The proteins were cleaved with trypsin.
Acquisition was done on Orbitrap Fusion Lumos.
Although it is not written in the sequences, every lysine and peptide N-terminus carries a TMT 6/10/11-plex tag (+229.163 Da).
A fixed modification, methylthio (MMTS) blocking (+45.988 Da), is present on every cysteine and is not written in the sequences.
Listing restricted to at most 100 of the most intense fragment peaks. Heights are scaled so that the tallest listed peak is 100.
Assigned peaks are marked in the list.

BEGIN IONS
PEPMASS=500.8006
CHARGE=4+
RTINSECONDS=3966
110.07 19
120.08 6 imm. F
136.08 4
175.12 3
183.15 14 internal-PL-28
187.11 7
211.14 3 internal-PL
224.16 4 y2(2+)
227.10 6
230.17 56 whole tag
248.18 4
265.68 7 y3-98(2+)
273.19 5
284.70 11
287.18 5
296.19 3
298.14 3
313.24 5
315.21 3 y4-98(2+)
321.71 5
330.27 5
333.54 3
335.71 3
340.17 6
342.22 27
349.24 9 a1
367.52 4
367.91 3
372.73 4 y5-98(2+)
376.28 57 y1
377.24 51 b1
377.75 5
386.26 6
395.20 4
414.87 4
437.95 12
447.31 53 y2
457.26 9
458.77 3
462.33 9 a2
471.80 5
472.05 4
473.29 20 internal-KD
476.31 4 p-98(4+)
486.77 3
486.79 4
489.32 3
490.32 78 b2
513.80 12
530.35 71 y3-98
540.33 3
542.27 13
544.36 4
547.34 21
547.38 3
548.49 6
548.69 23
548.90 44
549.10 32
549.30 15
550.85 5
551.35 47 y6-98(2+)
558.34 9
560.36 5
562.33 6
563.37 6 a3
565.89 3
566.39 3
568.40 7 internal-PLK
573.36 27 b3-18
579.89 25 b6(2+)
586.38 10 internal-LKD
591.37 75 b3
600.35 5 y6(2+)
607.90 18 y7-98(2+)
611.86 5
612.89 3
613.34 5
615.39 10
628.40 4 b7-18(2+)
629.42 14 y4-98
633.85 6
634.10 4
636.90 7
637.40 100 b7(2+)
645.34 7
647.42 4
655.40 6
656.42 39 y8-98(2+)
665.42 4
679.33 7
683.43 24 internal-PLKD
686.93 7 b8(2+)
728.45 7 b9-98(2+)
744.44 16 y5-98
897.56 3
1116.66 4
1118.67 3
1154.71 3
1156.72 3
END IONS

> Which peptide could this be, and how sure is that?
FLTPLKDVT(+79.97)AK
Match probability: 0.99

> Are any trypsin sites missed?
Cleavage was missed after K6, for a total of 1.

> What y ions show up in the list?
y1, y2 and y6.

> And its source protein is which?
Titin (Ttn, A2ASS6), residues 13720 to 13730.

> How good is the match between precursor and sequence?
Since the calculated m/z is 500.8005, the error works out to +0.3 ppm.